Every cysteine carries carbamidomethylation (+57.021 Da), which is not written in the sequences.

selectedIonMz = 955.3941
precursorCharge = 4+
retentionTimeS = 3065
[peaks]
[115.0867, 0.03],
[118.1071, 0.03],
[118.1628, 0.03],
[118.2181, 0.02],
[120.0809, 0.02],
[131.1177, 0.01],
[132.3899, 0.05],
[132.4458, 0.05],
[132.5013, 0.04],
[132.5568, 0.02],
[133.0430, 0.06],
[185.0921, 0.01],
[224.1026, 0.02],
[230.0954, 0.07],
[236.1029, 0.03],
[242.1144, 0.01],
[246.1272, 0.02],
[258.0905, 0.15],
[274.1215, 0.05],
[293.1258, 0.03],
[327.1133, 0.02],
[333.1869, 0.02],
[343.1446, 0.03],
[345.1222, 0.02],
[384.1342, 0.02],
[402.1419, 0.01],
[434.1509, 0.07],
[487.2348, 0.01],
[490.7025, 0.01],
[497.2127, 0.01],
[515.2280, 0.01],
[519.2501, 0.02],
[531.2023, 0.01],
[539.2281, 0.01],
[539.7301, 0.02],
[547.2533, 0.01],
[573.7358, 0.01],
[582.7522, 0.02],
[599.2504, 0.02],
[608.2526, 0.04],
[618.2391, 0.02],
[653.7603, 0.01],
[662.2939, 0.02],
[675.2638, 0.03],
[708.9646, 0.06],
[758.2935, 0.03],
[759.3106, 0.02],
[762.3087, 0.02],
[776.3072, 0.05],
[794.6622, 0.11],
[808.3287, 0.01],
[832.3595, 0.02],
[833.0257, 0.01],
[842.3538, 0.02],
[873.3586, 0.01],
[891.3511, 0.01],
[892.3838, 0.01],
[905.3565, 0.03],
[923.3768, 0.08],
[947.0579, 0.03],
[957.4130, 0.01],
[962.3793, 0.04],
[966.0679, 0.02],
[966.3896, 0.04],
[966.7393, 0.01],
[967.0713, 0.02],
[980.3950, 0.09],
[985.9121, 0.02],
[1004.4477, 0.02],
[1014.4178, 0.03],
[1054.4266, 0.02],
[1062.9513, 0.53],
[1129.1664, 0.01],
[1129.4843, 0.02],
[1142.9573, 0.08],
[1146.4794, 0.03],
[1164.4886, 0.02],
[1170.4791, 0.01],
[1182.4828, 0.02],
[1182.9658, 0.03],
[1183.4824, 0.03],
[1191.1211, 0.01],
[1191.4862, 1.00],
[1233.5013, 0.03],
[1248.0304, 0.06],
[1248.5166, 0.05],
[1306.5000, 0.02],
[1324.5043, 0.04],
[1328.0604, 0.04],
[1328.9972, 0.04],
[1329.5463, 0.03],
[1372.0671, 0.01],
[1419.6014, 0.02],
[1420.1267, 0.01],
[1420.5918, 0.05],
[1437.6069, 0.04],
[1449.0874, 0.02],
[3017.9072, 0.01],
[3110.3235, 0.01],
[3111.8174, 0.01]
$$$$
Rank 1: LCCPSGTFGPSCLPCPGGTERPCGGYGQCEGEGTR - 99%
Mass error: +0.1 ppm
Share of listed intensity explained: 74%
Bonds covered: 22 of 34
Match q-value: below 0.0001
Protein: Protein disulfide isomerase Creld1 (Creld1, Q91XD7)
Protein positions: 141-175
Taxon: Mus musculus
Measured neutral mass: 3817.547 Da
Residues the ladder does not order: L1-C2, P10-S11, T19-E20, P22-Y26, G27-Q28, C29-E30, G31-E32, G33-R35
Annotation:
1191.4862: y22^2+
1062.9513: y20^2+
258.0905: internal CP
794.6622: y22^3+
980.3950: b9
1142.9573: y21^2+
923.3768: b8
230.0954: internal CP-CO
434.1509: b3
708.9646: y20^3+
133.0430: imm(C(cam))
1248.0304: y23^2+
274.1215: b2
776.3072: b7
1328.0604: y24^2+
1437.6069: b13
962.3793: b9-H2O
1324.5043: b12
905.3565: b8-H2O
1014.4178: y19^2+
758.2935: b7-H2O
947.0579: y26^3+
675.2638: b6
1182.9658: y22-NH3^2+
1146.4794: b21^2+
1054.4266: y20-NH3^2+
985.9121: y18^2+
966.0679: y27^3+
762.3087: y21^3+
246.1272: a2
120.0809: imm(F)
345.1222: internal CPS
842.3538: y15^2+
1164.4886: b11
519.2501: y5
1182.4828: y33^3+
333.1869: y3
618.2391: b5
1419.6014: b13-H2O
832.3595: y23^3+
1306.5000: b12-H2O
327.1133: internal CPS-H2O
224.1026: internal PSG-H2O
547.2533: internal PSGTFG
808.3287: y7
531.2023: b4
957.4130: y17^2+
185.0921: internal PS
497.2127: y9^2+
242.1144: internal PSG
402.1419: internal CPSG

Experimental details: Source organism: Mus musculus. Sample conditions: material: primary myoblasts; genotype: floxed control (Tnf flox); time: 2 days differentiation; extract: cytoplasmic protein fraction. Proteolysis: trypsin. MS/MS on Orbitrap Exploris 480, fragmentation by HCD.